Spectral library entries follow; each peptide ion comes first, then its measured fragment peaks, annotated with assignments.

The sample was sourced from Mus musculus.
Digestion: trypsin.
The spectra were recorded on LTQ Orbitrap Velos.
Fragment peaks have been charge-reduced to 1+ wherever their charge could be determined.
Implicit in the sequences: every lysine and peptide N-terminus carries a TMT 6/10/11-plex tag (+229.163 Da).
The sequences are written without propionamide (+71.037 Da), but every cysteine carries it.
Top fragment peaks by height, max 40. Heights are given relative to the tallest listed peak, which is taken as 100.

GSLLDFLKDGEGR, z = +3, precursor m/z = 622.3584
112.088: 1 <imm. R-17>
120.082: 2 <imm. F>
175.121: 2 <y1>
230.173: 3 <cleaved tag>
232.143: 8 <y2>
418.209: 14 <y4>
487.311: 4 <b3>
600.402: 1 <b4>
715.427: 13 <b5>
845.452: 1
862.493: 2 <b6>
1150.652: 12 <y8>
1332.843: 1 <b8>
1447.870: 12 <b9>
1633.939: 5 <b11>
1635.918: 2
1690.941: 4
1707.947: 35
1847.061: 1
1865.072: 100 <p>
Confidence in the match: 0.99

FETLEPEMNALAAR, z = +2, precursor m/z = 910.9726
104.052: 14 <imm. M>
104.818: 11
175.120: 48 <y1>
182.394: 15
185.184: 14
192.071: 12
202.111: 14
213.127: 14
227.104: 24 <int(EP)>
230.171: 99 <cleaved tag>
288.965: 12
349.248: 19 <a1>
356.747: 12
377.237: 18 <b1>
472.187: 16 <int(PEMN)>
480.810: 12
491.769: 12
506.280: 31 <b2>
579.326: 13 <a3>
607.330: 35 <b3>
666.292: 13
720.409: 28 <b4>
849.458: 89 <b5>
891.897: 13
895.887: 15
972.496: 100 <y9>
973.483: 19
1075.570: 27 <b7>
1101.530: 26 <y10>
1315.691: 16 <y12>
1444.728: 20 <y13>
1664.804: 35
1666.808: 19
1667.750: 19
1670.112: 14
Confidence in the match: 0.99

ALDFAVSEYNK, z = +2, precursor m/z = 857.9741
120.081: 3 <imm. F>
136.076: 8 <imm. Y>
176.160: 3
188.160: 7
229.166: 4
230.171: 100 <cleaved tag>
273.213: 21 <a1>
298.139: 3
301.208: 41 <b1>
330.272: 3
376.277: 20 <y1>
386.295: 8 <a2>
414.293: 13 <b2>
457.337: 4
490.321: 15 <y2>
529.320: 71 <b3>
648.394: 6 <a4>
653.385: 20 <y3>
676.390: 29 <b4>
719.430: 7 <a5>
747.427: 43 <b5>
782.434: 5 <y4>
818.503: 6 <a6>
846.498: 22 <b6>
848.951: 6
869.458: 26 <y5>
933.529: 9 <b7>
968.531: 12 <y6>
1039.566: 7 <y7>
1062.561: 12
1186.633: 15 <y8>
1225.634: 4 <b9>
1301.655: 5 <y9>
1357.678: 3
1485.780: 3
1540.792: 3
1556.825: 18
1558.811: 15
1560.847: 4
1714.948: 31 <p>
Confidence in the match: 0.99

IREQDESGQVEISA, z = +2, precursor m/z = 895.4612
101.071: 8 <imm. Q>
102.055: 8 <imm. E>
177.087: 18 <y2>
186.088: 3 <int(GQ)>
200.143: 3
201.124: 8 <int(IS)>
215.139: 11 <int(EI-28)>
229.119: 7 <int(VE)>
230.172: 6 <cleaved tag>
243.135: 3 <int(EI)>
290.172: 3 <y3>
400.255: 4
500.761: 7
544.284: 4 <b7^2+>
572.312: 3
614.323: 3
628.308: 3 <b9-17^2+>
628.394: 3 <b3>
677.850: 3 <b10-17^2+>
728.883: 3
831.418: 3
854.457: 5 <b5-17>
871.488: 25 <b5>
983.508: 4 <b6-17>
1000.549: 3
1144.581: 19 <b8>
1145.600: 3
1161.608: 12
1178.185: 3
1244.645: 63 <a9>
1272.642: 100 <b9>
1326.689: 5
1343.725: 20
1371.712: 17 <b10>
1371.735: 5
1456.795: 4
1472.753: 32 <a11>
1483.732: 5 <b11-17>
1500.757: 45 <b11>
1632.783: 3
Confidence in the match: 0.99